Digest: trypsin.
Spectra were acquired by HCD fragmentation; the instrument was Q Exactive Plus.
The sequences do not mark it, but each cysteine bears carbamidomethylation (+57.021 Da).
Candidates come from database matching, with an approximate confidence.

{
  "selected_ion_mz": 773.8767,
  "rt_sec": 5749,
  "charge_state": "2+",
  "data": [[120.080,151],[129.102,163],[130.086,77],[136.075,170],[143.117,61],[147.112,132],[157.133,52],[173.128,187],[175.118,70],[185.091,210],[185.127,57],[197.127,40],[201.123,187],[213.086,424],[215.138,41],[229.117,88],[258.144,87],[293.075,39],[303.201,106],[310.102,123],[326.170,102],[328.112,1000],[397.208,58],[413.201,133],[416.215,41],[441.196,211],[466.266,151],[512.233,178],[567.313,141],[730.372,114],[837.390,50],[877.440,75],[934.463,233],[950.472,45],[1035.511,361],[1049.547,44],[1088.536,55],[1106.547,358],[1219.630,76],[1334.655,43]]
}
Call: DPDLATGFYTYGVK (0.99)
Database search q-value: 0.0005; Observed mass: 1545.739 Da; Stretches of unproven order: D1-P2, G12-V13
Ion assignments:
ion	m/z
immonium F	120.080
y_1-H2O	129.102
y_1-NH3	130.086
immonium Y	136.075
y_1	147.112
int. LA-CO	157.133
a_2	185.091
int. LA	185.127
int. DL-CO	201.123
b_2	213.086
int. DL	229.117
y_3	303.201
b_3-H2O	310.102
int. PDL	326.170
b_3	328.112
int. PDLA	397.208
a_4	413.201
b_4	441.196
y_4	466.266
b_5	512.233
y_5	567.313
y_6	730.372
y_7	877.440
y_8	934.463
y_9	1035.511
y_10-H2O	1088.536
y_10	1106.547
y_11	1219.630
y_12	1334.655